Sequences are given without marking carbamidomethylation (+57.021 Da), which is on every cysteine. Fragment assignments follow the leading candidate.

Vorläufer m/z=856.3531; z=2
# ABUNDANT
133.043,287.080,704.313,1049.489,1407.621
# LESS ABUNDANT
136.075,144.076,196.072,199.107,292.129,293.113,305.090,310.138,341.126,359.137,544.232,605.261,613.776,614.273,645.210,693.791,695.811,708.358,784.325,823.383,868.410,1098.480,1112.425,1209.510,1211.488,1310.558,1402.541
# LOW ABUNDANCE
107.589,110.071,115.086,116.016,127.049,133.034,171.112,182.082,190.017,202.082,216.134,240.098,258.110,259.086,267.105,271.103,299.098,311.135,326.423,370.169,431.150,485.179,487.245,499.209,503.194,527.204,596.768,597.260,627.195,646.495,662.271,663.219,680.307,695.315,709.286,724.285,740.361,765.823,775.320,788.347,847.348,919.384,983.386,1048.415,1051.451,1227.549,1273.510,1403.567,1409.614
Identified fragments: 182.082 (y1 +Y); 310.138 (y2 +Q); 708.358 (y5 +RLE); 823.383 (y6 +D); 1049.489 (y8 +PE); 1209.510 (y9 +C); 605.261 (y9++); 1310.558 (y10 +T); 1407.621 (y11 +P); 704.313 (y11++); 784.325 (y12++ +C); 305.090 (b3 +GSC); 503.194 (b5 +PT); 663.219 (b6 +C); 1273.510 (b11); 765.823 (b13++ +EQ); 292.129 (y2-H2O); 293.113 (y2-NH3); 695.315 (y11-H2O++); 695.811 (y11-NH3++); 775.320 (y12-H2O++); 127.049 (b2-H2O); 287.080 (b3-H2O); 485.179 (b5-H2O); 645.210 (b6-H2O); 847.348 (prec-H2O++); 171.112 (PT-CO internal); 199.107 (PT internal); 240.098 (EQ-H2O internal); 258.110 (EQ internal); 341.126 (CPT-H2O internal); 359.137 (CPT internal); 133.043 (imm. C(cam)); 136.075 (imm. Y)
Ranking:
- GSCPTCPEDRLEQY, 99%
Formula: C69H106N20O27S2
Precursor error: -3.6 ppm
Organism: Homo sapiens
Residues the ladder does not order: G1-S2, P7-E8, R10-L11

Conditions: Species of origin: Homo sapiens. The sample: material: colorectal tissue, microdissected cells (FFPE); clinical group: adenoma. Ions fragmented via HCD.